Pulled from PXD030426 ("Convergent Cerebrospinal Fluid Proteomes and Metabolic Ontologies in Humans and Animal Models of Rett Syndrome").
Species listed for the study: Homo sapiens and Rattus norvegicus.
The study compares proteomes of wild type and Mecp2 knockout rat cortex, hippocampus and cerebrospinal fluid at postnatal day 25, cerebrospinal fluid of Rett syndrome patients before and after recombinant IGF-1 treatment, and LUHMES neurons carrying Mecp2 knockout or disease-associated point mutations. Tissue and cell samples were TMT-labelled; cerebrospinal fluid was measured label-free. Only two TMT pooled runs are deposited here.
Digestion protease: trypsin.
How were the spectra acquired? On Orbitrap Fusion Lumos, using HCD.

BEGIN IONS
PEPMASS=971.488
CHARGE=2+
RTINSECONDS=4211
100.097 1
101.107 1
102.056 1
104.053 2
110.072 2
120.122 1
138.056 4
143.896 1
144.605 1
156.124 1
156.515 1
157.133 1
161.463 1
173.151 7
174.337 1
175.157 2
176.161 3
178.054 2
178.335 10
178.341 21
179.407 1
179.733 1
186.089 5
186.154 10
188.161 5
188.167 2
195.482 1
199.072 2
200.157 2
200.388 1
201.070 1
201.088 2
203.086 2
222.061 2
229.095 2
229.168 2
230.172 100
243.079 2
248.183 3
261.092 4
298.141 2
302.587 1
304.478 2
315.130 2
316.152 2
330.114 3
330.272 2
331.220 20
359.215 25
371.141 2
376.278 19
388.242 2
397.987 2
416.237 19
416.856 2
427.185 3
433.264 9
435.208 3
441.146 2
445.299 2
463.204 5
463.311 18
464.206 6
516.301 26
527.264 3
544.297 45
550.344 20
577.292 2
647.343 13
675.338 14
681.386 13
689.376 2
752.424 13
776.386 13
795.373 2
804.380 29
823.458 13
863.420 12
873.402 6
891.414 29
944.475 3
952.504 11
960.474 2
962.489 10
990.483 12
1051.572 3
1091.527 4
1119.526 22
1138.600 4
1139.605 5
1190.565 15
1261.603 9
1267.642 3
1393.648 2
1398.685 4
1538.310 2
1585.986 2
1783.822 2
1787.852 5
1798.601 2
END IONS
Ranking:
1) (+229.16)-EGQMESVEAAMSSK(+229.16), 99%
Modified residues: a TMT 6/10/11-plex tag on the N-terminus and a TMT 6/10/11-plex tag on K14 | Bonds covered: 13 of 13 | Protein: Thyroxine-binding globulin (SERPINA7, P05543) | Protein's organism: Homo sapiens
Peak identities:
- 376.278: y1
- 463.311: y2
- 550.344: y3
- 681.386: y4
- 752.424: y5
- 823.458: y6
- 952.504: y7
- 1051.572: y8
- 1138.600: y9
- 1267.642: y10
- 1398.685: y11
- 359.215: b1
- 416.237: b2
- 544.297: b3
- 675.338: b4
- 804.380: b5
- 891.414: b6
- 990.483: b7
- 1119.526: b8
- 1190.565: b9
- 1261.603: b10
- 445.299: y2-H2O
- 527.264: b3-NH3
- 873.402: b6-H2O
- 331.220: a1
- 388.242: a2
- 516.301: a3
- 647.343: a4
- 776.386: a5
- 863.420: a6
- 1091.527: a8
- 962.489: parent-H2O++
- 186.089: GQ internal
- 201.088: EA internal
- 203.086: AM internal
- 243.079: ME-H2O internal
- 261.092: ME internal
- 298.141: ESV-H2O internal
- 316.152: ESV internal
- 102.056: imm E
- 104.053: imm M
- 230.172: intact tag
- 1139.605: y9 M+1